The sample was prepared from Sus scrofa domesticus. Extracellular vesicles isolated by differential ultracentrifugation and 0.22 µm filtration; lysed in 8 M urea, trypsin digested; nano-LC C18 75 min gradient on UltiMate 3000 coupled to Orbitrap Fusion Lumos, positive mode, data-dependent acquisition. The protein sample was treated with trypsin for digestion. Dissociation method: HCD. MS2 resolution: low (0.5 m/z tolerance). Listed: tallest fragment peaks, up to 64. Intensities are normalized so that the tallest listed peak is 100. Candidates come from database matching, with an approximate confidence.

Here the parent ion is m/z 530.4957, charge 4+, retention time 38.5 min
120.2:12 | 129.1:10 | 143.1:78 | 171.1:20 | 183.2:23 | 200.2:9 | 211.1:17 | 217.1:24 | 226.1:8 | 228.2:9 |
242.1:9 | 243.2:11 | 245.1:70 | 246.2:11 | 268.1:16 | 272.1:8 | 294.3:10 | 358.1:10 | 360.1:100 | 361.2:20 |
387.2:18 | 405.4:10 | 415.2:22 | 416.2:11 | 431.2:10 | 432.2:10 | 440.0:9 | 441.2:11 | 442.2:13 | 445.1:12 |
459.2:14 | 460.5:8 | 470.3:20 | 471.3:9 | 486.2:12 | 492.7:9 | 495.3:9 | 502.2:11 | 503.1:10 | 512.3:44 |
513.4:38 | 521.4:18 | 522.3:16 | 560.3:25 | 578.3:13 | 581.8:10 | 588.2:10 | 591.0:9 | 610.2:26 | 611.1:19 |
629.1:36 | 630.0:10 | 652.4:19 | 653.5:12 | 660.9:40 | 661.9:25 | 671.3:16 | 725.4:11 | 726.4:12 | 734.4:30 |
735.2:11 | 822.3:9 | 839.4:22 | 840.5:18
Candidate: GIAAEPLFTGYC[+57.0215]NHEHRM[+15.9949]
Certainty: very likely, 95%
Other contenders: none close
Modified residues: carbamidomethylation on C12 and oxidation on M18; Molecular formula: C91H135N27O28S2; Theoretical neutral mass: 2117.9411 Da; Precursor mass error: +5.9 ppm; Species: Sus scrofa; Observed mass: 2117.954 Da; Order taken from the database: G1-I2, A4-L7, G10-N13, H16-M18
Assigned peaks: 120.2 = imm(F); 143.1 = a2; 171.1 = b2; 242.1 = b3; 441.2 = y3-H2O or y10+++; 459.2 = y3; 588.2 = y4; 610.2 = y9++; 652.4 = b7; 660.9 = y10++; 725.4 = y5; 734.4 = y11++; 839.4 = y6 or y13++